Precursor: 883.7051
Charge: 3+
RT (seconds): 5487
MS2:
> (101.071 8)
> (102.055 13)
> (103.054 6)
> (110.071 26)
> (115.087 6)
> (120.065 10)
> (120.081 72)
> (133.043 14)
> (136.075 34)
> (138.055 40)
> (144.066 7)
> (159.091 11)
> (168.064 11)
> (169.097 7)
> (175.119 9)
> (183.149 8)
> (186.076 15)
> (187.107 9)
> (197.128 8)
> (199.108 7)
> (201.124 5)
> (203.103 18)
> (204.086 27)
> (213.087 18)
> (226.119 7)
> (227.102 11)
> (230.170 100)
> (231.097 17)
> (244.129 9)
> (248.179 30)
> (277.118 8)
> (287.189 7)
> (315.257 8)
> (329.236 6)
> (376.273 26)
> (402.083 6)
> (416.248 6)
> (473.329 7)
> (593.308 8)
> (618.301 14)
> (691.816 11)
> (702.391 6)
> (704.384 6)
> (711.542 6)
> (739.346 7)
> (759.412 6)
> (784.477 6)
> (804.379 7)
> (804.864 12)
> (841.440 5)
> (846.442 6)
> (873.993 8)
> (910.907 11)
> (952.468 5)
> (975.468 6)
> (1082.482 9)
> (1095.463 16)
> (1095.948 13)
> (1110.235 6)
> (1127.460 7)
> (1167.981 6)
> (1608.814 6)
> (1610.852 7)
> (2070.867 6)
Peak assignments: 102.055 = y1-H2O, 120.065 = y1, 120.081 = imm. F, 136.075 = imm. Y, 159.091 = imm. W, 230.170 = whole tag, 231.097 = y2-H2O, 416.248 = b1, 618.301 = b3, 691.816 = b9++, 804.379 = b4, 804.864 = b11++, 910.907 = b13++, 1082.482 = b6, 1127.460 = b18++
Top hit: [TMT6plex]-WSDWYDSGRPEPDM[Oxidation]GGGDFET, 90%
Elemental formula: C113[13C]4H158N27[15N]O41S | Error: -1.1 ppm | Explained intensity: 40% | Bonds covered: 9 of 20 | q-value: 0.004 | Protein: VWFD domain-containing protein (A0A3Q2HF40) | Protein's organism: Equus caballus | Precursor neutral mass: 2648.093 Da | Stretches of unproven order: S2-D3, Y5-D6, S7-R9, P10-E11, P12-D13, M14-D18, F19-E20

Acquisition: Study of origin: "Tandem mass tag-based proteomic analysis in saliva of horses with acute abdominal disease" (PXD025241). Source organism: Equus caballus. Experimental condition: material: saliva; mixed conditions: acute abdominal disease and healthy horses with pooled internal standard. The protease used was trypsin. Instrument of acquisition: Q Exactive Plus.